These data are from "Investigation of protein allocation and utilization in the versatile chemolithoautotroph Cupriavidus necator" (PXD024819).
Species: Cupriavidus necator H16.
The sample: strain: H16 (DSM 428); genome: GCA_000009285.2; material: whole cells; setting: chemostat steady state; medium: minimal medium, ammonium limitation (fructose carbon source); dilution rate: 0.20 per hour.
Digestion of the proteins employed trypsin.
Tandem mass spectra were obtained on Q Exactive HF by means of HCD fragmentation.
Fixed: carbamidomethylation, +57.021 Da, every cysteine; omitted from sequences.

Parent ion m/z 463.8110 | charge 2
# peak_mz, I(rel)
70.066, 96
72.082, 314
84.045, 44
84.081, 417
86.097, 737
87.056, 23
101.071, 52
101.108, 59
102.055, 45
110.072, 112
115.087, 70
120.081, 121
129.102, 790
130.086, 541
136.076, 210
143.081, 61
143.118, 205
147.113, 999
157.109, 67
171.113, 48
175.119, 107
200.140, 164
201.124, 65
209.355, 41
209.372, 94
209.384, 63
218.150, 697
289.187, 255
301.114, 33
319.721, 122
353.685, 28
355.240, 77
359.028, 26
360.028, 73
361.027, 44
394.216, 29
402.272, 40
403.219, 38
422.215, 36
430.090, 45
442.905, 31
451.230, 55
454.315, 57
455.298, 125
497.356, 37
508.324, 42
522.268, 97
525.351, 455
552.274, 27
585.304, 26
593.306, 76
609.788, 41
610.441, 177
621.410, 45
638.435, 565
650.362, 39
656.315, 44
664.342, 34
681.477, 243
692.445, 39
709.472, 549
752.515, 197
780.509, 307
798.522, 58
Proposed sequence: RLLAALAAK
ID confidence: 99%
Molecular formula: C42H79N13O10; Theoretical neutral mass: 925.6073 Da; Share of listed intensity explained: 76%; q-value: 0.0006; Precursor neutral mass: 925.607 Da
Identified fragments: 147.113: y1; 218.150: y2; 289.187: y3; 402.272: y4; 454.315: b4; 525.351: b5; 638.435: b6; 319.721: b6^2; 709.472: b7; 355.240: b7^2; 780.509: b8; 129.102: y1-H2O; 130.086: y1-NH3; 200.140: y2-H2O; 201.124: y2-NH3; 508.324: b5-NH3; 621.410: b6-NH3; 692.445: b7-NH3; 497.356: a5; 610.441: a6; 681.477: a7; 752.515: a8; 455.298: prec-NH3^2; 115.087: internal AA-CO; 143.081: internal AA; 84.081: immonium K-NH3; 86.097: immonium L/I; 101.108: immonium K